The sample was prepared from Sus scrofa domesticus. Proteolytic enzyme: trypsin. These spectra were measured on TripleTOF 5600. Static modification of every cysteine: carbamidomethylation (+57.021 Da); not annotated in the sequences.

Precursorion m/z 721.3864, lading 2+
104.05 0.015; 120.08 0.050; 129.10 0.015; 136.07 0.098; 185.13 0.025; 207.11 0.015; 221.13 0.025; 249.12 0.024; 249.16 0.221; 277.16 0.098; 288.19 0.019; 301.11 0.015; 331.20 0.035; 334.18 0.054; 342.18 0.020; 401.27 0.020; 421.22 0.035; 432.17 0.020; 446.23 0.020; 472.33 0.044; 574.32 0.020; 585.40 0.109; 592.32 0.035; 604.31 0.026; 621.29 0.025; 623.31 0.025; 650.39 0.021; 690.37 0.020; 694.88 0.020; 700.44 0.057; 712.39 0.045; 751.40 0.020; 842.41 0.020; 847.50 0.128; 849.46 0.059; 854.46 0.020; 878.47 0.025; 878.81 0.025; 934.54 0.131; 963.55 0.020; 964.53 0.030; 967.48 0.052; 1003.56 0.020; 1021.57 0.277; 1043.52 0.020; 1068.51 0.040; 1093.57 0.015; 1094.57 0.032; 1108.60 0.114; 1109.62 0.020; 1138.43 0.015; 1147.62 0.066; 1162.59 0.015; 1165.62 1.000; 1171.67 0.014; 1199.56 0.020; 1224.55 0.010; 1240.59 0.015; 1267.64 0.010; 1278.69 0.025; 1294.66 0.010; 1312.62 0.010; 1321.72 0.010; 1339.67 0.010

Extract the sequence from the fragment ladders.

The precursor m/z of 721.3864 at charge 2+ translates to a neutral mass of 1440.758 Da.

From the C-terminus, the y series, with water plus one proton (19.018) as its origin:
y 472.33: +453.31 = an unread stretch
y 585.40: +113.07 = L/I
y 700.44: +115.04 = D
y 847.50: +147.06 = F
y 934.54: +87.04 = S
y 1021.57: +87.03 = S
y 1108.60: +87.03 = S
y 1165.62: +57.02 = G
y 1278.69: +113.07 = L/I
From the end of the y ladder to the whole peptide (MH+): 163.08 = Y

b ions, from the N-terminus, starting at a proton (1.007):
b2 277.16: +276.15 = possibly L/I + Y (order not shown)
b3 334.18: +57.02 = G
b 1267.64: +933.46 = an unread stretch
The last b ion falls 156.11 short of MH+ minus water, which corresponds to R

Joining the ladders at b 1267.64 and y 472.33: 297.20 = an unread stretch

So far the sequence reads YLGSSSFDL(297.20 Da)R, with masses in place of the unread parts. L is written for L/I.

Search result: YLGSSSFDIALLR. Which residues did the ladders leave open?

ALL accounts for the 297.20 gap (calc. 297.205).
Calculated mass 1440.761 Da; observed 1440.758 Da.

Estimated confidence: 99%
Ions assigned: 1165.62 = y11; 1021.57 = y9; 249.16 = a2; 934.54 = y8; 847.50 = y7; 1108.60 = y10; 585.40 = y5; 277.16 = b2; 136.07 = imm. Y; 1147.62 = y11-H2O; 700.44 = y6; 334.18 = b3; 120.08 = imm. F; 712.39 = prec-H2O²⁺; 472.33 = y4; 185.13 = int. IA; 1278.69 = y12; 574.32 = y11-H2O²⁺; 1003.56 = y9-H2O; 1267.64 = b12